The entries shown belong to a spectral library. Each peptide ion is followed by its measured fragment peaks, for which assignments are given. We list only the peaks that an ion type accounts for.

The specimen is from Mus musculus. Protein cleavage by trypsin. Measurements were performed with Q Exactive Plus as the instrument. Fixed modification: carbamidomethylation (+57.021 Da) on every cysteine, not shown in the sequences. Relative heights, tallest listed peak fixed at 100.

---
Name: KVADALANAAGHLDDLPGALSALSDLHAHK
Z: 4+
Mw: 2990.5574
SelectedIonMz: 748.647
mz: [226.118,266.162,284.172,339.203,355.209,404.208,414.235,460.750,492.268,496.269,539.784,598.355,605.352,708.882,720.381,731.867,779.903,788.410,807.410,865.449,900.965,920.494,982.537,991.532,1060.550,1078.564,1191.648,1416.762,1575.818]
ab: [36,11,20,13,19,10,11,9,23,9,11,10,26,19,25,46,9,74,100,44,41,66,11,47,11,82,18,15,17]
ion: ["PGA internal","y2-H2O","y2","LPGA internal","y3","y7++","b4","y8++","y4","y9++","y10++","b6","y5","y14++","y6","b15++","b16-NH3++","b16++","y7","b18++","b19++","y8","b11","y9","y10-H2O","y10","y11","y14","b16"]
Est. probability: 99%